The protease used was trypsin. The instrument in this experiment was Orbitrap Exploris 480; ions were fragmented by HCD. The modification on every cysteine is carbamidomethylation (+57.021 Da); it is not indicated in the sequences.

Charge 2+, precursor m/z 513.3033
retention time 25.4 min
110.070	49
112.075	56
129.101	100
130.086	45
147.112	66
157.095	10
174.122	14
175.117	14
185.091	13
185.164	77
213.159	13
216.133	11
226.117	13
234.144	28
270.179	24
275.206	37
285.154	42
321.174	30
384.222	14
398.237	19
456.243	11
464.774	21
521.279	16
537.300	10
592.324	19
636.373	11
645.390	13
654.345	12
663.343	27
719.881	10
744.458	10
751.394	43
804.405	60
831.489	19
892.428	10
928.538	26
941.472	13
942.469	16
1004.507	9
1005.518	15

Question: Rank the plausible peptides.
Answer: PPSVGVVDKK, 90%

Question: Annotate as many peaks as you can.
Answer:
| m/z | ion |
|---|---|
| 129.101 | y1-18 |
| 130.086 | y1-17 |
| 147.112 | y1 |
| 275.206 | y2 |
| 464.774 | y9^2+ |
| 537.300 | b6 |
| 636.373 | b7 |
| 645.390 | y6 |
| 744.458 | y7 |
| 751.394 | b8 |
| 831.489 | y8 |
| 928.538 | y9 |

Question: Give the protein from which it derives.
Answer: SERPINE1 mRNA-binding protein 1 (SERBP1, Q8NC51), residues 83 to 92.

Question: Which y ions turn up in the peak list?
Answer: y1, y2, y6, y7, y8 and y9.

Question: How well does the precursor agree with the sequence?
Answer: That is an error of +0.3 ppm, since the calculated m/z is 513.3031.